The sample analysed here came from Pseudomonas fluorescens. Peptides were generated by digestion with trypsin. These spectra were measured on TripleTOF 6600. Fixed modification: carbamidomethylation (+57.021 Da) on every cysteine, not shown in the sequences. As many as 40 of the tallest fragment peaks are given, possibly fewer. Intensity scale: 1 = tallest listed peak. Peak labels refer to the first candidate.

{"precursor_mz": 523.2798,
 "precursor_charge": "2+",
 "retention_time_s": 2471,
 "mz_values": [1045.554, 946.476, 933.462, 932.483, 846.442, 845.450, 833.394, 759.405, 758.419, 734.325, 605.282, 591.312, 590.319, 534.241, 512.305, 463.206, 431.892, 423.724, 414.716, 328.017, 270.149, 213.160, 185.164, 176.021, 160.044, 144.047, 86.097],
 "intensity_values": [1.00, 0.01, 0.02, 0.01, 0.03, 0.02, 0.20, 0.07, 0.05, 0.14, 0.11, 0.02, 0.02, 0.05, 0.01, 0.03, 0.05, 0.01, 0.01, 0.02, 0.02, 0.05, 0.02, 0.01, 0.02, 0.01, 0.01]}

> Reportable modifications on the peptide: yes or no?
No, nothing to report.

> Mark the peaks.
463.21: y4, 534.24: y5, 605.28: y6, 734.33: y7, 833.39: y8, 946.48: y9, 213.16: b2, 512.31: b5, 185.16: a2, 86.10: immonium L/I

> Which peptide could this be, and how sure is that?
{"VLVEAAACGR": "highly likely"}

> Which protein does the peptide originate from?
PglA_1 protein (pglA_1, A0A0D0TMM0), residues 287 to 296.

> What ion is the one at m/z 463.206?
m/z 463.206 is assigned as y4, that is, the last 4 residues (ACGR), charge 1+.